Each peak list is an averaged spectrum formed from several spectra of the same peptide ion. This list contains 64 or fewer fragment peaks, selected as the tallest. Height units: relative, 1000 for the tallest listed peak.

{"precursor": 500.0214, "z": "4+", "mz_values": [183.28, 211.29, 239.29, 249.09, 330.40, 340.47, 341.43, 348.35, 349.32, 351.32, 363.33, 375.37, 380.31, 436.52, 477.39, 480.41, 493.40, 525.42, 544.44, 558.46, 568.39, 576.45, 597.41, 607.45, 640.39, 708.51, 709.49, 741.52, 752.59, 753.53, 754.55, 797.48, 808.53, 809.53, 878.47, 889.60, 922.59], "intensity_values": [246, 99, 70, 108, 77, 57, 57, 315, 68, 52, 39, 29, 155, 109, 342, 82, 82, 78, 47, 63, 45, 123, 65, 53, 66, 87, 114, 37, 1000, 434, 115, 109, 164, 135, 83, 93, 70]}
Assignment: VIHEC[+57.0215]TGTPLHPLPANIK (60%)
Fragment annotation: y7 = 752.59 | y8 = 889.60 | b7 = 797.48 | y5-17 = 525.42 | y7+i = 753.53

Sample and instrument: The specimen is from Zea mays. Fragmentation = HCD. The fragment scans are low resolution (about ±0.5 m/z).